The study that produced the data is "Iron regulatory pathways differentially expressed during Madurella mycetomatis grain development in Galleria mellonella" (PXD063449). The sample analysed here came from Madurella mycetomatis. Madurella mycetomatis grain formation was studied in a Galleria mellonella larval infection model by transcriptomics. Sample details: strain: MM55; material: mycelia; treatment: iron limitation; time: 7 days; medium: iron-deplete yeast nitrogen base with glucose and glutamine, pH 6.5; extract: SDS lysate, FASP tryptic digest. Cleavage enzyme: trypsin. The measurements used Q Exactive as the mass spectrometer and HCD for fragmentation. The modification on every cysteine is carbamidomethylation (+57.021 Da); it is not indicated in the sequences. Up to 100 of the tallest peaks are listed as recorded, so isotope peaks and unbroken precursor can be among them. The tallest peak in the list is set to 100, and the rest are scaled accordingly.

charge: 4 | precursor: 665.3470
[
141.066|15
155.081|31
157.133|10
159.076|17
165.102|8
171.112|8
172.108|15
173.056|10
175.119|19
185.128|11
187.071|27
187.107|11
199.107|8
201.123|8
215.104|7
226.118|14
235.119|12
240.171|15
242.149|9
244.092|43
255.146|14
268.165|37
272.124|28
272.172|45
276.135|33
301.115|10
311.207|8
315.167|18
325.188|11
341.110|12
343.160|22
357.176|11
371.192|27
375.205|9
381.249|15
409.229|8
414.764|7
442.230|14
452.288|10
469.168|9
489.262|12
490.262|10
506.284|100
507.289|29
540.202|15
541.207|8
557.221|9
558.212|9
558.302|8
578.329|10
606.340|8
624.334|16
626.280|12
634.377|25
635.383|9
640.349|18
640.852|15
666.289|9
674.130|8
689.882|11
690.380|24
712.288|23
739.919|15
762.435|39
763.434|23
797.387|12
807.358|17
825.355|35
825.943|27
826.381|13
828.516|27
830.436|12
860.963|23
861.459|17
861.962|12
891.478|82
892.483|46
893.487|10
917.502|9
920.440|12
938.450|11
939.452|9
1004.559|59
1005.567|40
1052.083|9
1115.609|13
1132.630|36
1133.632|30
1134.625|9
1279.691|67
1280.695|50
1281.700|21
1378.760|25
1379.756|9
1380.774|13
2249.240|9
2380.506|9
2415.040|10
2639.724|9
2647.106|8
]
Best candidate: GEGDQAPGILAGDVVFQIEQKPHPR
ID confidence: 0.99
Mods: none; Chemical formula: C117H184N34O37; Monoisotopic mass: 2657.3562 Da; Intensity explained: 76%; Bond coverage: 17 of 24; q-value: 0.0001; Protein's organism: Madurella mycetomatis; Neutral mass: 2657.359 Da
Identified fragments: internal PG = 155.08; internal LA-28 = 157.13; a2 = 159.08; internal GI = 171.11; internal GD = 173.06; y1 = 175.12; internal LA = 185.13; b2 = 187.07; internal DV-28 = 187.11; internal DV = 215.10; internal APG = 226.12; internal PH = 235.12; internal QI = 242.15; b3 = 244.09; y2-17 = 255.15; internal PGI = 268.17; internal GDV = 272.12; y2 = 272.17; internal FQ = 276.14; internal GDQ = 301.12; b4-18 = 341.11; internal AGDV = 343.16; internal LAGD = 357.18; internal QIE = 371.19; internal VFQ = 375.21; internal PGIL = 381.25; y3 = 409.23; internal PGILA = 452.29; b5-18 = 469.17; y4-17 = 489.26; y4 = 506.28; y4 iso1 = 507.29; b6-18 = 540.20; b6-18 iso1 = 541.21; b6 = 558.21; y9-17(2+) = 558.30; y5 = 634.38; y5 iso1 = 635.38; y10(2+) = 640.35; y10(2+) iso1 = 640.85; y11(2+) = 689.88; b8 = 712.29; y6 = 762.44; y6 iso1 = 763.43; b9-18 = 807.36; y15(2+) = 860.96; y15(2+) iso1 = 861.46; y15(2+) iso2 = 861.96; y7 = 891.48; y7 iso1 = 892.48; y7 iso2 = 893.49; y16(2+) = 917.50; b10-18 = 920.44; b10 = 938.45; b10 iso1 = 939.45; y8 = 1004.56; y8 iso1 = 1005.57; y9 = 1132.63; y9 iso1 = 1133.63; y10 = 1279.69; y10 iso1 = 1280.70; y10 iso2 = 1281.70; y11 = 1378.76; y11 iso1 = 1379.76